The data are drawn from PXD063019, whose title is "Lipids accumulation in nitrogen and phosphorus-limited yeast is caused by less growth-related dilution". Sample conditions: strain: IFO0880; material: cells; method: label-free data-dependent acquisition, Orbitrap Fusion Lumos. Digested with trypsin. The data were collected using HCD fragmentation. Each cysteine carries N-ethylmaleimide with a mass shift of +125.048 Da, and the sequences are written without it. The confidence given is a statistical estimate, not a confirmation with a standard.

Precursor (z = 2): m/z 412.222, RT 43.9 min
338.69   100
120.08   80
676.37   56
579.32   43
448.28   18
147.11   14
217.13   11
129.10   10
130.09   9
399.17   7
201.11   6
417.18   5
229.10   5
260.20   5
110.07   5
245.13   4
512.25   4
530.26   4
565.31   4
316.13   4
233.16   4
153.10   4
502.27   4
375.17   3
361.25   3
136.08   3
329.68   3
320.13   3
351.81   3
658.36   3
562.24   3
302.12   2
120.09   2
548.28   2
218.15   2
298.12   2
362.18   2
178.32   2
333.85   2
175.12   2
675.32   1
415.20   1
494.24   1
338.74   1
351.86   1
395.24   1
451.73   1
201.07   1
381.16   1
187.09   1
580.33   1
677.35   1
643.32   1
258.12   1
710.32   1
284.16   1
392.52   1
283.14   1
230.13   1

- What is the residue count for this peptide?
  7 residues.

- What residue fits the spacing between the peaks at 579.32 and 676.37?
  The residue mass of proline (P) is 97.05, which matches the gap of 97.05.

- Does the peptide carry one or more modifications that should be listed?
  None.

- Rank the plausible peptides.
    FPMSTLK (99%)

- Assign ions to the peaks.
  {"y6²⁺": 338.69, "imm(F)": 120.08, "y6": 676.37, "y5": 579.32, "y4": 448.28, "y1": 147.11, "a2": 217.13, "y1-H2O": 129.10, "y1-NH3": 130.09, "int(PM-CO)": 201.11, "int(PMST)": 417.18, "int(PM)": 229.10, "y2": 260.20, "b2": 245.13, "int(PMSTL)": 530.26, "int(PMS)": 316.13, "y3": 361.25, "y6-H2O²⁺": 329.68, "int(MST)": 320.13, "y6-H2O": 658.36, "int(MST-H2O)": 302.12, "int(PMS-H2O)": 298.12}

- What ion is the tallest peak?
  At m/z 338.69: y6²⁺, corresponding to the last 6 residues (PMSTLK), charge 2+.

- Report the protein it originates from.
  General transcription and DNA repair factor IIH subunit TFB4 (RHTO0S_17e01508g, A0A061BEH1, Rhodotorula toruloides), residues 297 to 303; the same sequence is also encoded elsewhere (other genes: 2).

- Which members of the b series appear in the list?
  b2.